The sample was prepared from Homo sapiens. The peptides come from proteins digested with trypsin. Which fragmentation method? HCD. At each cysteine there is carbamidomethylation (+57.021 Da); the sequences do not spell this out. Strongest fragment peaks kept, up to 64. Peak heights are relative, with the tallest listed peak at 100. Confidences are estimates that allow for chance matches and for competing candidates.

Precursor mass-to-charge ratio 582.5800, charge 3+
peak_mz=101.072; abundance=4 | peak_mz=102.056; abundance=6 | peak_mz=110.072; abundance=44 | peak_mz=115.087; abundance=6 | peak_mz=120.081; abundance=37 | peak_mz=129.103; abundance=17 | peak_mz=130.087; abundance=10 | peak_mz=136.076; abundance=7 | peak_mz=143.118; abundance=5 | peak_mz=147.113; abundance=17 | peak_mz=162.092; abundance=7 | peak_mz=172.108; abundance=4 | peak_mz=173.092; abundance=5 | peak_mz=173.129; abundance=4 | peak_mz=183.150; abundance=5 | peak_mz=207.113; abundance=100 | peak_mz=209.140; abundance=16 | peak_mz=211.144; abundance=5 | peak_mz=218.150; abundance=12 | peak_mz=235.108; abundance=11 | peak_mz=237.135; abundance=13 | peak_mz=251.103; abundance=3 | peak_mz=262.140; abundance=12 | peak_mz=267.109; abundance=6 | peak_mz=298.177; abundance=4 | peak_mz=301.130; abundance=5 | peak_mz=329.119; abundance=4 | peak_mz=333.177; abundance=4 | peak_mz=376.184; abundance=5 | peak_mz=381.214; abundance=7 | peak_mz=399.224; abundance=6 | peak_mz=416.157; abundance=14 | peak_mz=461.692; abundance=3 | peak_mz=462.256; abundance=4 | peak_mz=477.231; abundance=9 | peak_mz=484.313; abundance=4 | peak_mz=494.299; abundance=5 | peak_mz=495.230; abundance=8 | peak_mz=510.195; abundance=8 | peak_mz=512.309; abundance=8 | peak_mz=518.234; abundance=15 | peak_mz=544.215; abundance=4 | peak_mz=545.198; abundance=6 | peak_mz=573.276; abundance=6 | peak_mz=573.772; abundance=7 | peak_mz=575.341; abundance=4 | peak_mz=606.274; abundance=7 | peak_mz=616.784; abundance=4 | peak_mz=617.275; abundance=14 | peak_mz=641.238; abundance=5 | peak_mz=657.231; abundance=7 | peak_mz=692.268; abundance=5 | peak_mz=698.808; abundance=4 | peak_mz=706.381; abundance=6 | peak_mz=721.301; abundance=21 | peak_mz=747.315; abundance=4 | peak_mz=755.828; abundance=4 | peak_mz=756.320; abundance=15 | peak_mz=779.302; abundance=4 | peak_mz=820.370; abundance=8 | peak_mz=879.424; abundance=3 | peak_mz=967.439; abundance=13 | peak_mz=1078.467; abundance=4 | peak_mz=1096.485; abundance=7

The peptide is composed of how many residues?
The peptide has 14 residues.

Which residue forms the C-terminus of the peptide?
Residue: lysine (K).

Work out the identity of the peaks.
102.056 -> imm E | 110.072 -> imm H | 120.081 -> imm F | 129.103 -> y1-H2O | 130.087 -> y1-NH3 | 136.076 -> imm Y | 147.113 -> y1 | 207.113 -> a2 | 235.108 -> b2 | 262.140 -> y2 | 267.109 -> int HQ(deam) | 301.130 -> int YH | 376.184 -> y3 | 416.157 -> int DYH | 477.231 -> y4 | 545.198 -> int DYHQ(deam) | 606.274 -> y5 | 617.275 -> y10++ | 698.808 -> y11++ | 721.301 -> y6 | 747.315 -> y12-H2O++ | 756.320 -> y12++ | 779.302 -> b6 | 820.370 -> y7 | 967.439 -> y8 | 1078.467 -> y9-H2O | 1096.485 -> y9

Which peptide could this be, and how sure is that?
- SFDYHQ(deam)FVDETNDK | 0.99

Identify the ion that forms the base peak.
For m/z 207.113, the assignment is a2: the first 2 residues (SF), charge 1+, minus CO.

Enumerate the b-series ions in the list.
b2 and b6.

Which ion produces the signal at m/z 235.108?
m/z 235.108 is assigned as b2, that is, the first 2 residues (SF), charge 1+.